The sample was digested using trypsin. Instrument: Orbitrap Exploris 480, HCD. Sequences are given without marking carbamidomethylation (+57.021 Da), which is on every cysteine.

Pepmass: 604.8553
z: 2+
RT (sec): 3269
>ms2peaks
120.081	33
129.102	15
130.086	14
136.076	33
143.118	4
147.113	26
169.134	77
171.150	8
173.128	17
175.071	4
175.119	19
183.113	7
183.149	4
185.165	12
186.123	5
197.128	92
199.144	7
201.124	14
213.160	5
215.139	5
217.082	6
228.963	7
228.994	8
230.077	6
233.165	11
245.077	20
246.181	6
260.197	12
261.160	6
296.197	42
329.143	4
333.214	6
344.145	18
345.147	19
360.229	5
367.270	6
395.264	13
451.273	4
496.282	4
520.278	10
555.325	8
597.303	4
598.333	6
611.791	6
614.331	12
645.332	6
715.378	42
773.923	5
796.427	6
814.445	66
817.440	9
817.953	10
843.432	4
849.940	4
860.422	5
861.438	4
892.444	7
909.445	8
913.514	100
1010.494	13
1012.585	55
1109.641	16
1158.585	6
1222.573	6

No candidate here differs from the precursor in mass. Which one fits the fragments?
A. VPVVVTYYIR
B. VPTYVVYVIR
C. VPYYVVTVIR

VPVVVTYYIR, listed as A. b and y ions that find a matching peak: 11 for A, 5 for B and 5 for C.

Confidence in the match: 0.99
Assignments: y7 = 913.514, b2 = 197.128, a2 = 169.134, y6 = 814.445, y8 = 1012.585, y5 = 715.378, b3 = 296.197, Imm-Y = 136.076, y1 = 175.119, int. VT-CO = 173.128, y9 = 1109.641, int. VT = 201.124, b4 = 395.264, y4 = 614.331, y9^2 = 555.325, int. VV-CO = 171.150, int. VV = 199.144, int. VT-H2O = 183.113, a4 = 367.270, y4-NH3 = 597.303